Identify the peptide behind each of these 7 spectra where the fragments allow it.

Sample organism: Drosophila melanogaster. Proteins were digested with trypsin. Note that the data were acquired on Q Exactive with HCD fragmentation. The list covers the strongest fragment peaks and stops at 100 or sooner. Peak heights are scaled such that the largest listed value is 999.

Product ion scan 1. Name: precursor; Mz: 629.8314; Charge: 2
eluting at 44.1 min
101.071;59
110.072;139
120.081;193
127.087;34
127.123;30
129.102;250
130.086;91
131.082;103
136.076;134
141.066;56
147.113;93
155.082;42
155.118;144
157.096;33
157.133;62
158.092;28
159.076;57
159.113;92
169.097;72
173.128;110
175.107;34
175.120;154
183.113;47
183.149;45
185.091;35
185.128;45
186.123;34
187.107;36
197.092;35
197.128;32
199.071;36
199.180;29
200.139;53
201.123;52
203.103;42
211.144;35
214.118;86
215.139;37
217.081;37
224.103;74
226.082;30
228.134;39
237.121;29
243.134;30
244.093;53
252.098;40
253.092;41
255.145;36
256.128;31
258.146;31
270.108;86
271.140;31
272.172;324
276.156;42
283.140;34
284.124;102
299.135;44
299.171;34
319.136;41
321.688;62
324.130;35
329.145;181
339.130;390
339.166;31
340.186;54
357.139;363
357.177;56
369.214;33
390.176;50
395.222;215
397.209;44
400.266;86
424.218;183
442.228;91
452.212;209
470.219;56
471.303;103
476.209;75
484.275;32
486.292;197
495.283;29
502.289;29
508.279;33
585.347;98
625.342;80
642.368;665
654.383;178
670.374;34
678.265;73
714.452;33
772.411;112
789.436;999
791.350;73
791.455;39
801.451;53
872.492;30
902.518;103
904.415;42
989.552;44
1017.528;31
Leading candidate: [-17.0265]-QSASIFGNAKPR [0.99]
Theoretical neutral mass: 1257.6466 Da | Explained intensity: 58%
Peak annotations:
101.071,immonium Q
120.081,immonium F
131.082,internal-SA-CO
141.066,internal-SA-H2O
158.092,y1-NH3
159.076,internal-SA
173.128,internal-SI-CO
175.120,y1
183.113,internal-SI-H2O
199.071,b2
200.139,internal-AK
201.123,internal-SI
252.098,b3-H2O
255.145,y2-NH3
270.108,b3
272.172,y2
321.688,y6 2+
329.145,a4
339.130,b4-H2O
357.139,b4
390.176,internal-FGNA
395.222,y7 2+
400.266,y3
442.228,a5
452.212,b5-H2O
470.219,b5
471.303,y4
495.283,y9 2+
585.347,y5
625.342,y6-NH3
642.368,y6
772.411,y7-NH3
789.436,y7
902.518,y8
989.552,y9

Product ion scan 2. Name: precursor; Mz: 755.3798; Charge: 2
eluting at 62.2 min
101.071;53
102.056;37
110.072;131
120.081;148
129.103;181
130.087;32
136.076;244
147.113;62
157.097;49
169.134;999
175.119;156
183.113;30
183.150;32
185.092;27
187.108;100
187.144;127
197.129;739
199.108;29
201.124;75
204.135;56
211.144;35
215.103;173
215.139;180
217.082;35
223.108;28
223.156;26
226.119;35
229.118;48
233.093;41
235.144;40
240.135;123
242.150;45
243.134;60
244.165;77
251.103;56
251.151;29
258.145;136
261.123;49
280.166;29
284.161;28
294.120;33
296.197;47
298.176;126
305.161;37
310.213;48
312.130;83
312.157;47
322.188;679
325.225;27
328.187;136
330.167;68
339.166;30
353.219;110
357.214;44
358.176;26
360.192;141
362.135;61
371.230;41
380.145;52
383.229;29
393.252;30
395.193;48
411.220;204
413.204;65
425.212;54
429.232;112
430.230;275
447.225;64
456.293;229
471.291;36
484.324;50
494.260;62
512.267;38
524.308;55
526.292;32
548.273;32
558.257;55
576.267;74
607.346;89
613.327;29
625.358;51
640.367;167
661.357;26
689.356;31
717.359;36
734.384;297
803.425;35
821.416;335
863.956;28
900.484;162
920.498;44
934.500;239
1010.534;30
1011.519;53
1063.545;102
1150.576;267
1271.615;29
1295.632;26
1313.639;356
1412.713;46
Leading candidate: no peptide assigned

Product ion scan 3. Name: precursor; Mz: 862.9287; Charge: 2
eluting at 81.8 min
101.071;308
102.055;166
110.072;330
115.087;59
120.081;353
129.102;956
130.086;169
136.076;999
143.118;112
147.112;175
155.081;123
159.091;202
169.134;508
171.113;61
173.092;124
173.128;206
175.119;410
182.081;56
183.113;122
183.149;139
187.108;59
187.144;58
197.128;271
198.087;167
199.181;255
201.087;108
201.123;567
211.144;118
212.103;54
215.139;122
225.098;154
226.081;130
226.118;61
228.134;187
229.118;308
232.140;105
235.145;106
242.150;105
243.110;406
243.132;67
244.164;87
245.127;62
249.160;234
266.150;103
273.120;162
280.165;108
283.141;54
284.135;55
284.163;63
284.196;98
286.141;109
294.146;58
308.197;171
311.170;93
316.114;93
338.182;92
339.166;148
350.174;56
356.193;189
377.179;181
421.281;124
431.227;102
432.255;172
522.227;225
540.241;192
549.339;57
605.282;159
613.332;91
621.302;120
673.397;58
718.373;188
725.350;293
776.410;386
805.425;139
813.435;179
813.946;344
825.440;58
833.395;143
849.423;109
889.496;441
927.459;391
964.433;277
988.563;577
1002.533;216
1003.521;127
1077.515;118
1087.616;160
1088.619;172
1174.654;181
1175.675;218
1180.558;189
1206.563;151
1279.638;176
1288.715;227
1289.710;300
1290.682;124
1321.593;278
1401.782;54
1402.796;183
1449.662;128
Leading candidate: unassigned

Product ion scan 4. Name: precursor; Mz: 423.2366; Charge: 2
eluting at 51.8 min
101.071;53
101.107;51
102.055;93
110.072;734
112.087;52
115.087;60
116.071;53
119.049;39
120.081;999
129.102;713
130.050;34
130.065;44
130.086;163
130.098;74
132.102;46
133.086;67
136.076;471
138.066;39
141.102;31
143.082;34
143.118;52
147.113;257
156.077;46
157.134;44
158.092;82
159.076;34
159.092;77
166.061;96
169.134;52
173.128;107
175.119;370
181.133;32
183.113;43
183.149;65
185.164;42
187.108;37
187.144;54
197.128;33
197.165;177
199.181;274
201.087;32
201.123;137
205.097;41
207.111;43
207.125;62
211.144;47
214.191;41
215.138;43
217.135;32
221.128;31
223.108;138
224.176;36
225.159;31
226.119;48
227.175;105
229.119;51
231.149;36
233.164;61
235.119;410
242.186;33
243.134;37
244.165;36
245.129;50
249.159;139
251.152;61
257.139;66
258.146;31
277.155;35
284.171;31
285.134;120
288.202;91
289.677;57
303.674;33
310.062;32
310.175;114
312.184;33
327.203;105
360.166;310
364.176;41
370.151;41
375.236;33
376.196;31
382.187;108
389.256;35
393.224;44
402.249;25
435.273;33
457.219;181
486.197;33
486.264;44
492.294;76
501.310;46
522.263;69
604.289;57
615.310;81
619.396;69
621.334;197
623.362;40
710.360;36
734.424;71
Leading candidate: no confident match

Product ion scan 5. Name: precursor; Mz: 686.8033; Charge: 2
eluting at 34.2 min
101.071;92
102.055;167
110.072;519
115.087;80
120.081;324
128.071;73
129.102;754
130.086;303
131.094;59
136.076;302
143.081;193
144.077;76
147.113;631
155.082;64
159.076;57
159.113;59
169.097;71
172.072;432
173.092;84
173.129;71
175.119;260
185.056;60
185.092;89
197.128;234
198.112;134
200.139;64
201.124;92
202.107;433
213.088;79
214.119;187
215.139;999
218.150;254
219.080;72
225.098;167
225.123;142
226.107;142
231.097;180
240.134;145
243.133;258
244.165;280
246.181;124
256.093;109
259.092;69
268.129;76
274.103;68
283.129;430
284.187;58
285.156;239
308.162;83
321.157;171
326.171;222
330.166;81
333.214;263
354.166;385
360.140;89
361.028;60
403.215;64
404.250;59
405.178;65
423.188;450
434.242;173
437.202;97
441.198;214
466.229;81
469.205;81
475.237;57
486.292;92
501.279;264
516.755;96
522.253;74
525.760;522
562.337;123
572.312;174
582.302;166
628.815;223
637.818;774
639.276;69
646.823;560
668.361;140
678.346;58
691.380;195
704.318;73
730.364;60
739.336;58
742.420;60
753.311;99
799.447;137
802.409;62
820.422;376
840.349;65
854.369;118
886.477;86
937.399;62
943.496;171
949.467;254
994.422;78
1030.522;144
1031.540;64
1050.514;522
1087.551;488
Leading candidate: none found

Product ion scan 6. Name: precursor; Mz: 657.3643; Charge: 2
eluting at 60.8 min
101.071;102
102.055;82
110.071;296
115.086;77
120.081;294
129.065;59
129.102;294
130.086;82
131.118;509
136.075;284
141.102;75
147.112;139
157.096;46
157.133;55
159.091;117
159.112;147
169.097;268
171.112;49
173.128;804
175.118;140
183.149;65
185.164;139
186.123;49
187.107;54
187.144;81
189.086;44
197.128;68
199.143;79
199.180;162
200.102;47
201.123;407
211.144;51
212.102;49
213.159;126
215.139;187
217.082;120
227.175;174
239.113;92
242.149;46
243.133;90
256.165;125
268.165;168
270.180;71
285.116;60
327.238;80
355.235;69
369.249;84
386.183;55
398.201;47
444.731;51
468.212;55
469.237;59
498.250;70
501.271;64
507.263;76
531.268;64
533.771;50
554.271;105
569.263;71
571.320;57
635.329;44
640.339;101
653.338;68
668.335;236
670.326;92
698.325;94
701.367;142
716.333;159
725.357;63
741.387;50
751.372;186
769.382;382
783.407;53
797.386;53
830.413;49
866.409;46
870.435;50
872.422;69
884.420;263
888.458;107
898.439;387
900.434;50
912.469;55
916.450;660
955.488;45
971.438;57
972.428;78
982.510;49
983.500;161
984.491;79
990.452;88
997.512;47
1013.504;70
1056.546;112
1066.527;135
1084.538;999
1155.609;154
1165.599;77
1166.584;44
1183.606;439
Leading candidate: no reliable match

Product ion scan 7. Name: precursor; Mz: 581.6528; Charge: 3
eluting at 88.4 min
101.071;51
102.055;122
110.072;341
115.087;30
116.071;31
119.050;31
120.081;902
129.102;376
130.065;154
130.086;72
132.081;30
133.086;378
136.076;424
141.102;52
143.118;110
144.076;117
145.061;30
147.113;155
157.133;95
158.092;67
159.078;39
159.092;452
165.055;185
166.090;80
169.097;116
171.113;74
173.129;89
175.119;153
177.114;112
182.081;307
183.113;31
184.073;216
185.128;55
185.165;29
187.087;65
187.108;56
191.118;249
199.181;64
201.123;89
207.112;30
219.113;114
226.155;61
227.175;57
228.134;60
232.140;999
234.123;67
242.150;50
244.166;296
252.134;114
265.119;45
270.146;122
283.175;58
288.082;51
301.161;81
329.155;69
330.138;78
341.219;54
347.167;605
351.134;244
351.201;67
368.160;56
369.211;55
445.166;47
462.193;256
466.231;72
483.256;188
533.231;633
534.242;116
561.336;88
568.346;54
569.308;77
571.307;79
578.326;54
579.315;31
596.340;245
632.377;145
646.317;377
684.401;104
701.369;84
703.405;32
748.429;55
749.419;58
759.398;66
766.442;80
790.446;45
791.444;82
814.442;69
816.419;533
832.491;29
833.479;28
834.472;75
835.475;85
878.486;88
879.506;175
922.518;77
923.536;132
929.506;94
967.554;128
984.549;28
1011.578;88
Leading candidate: no peptide assigned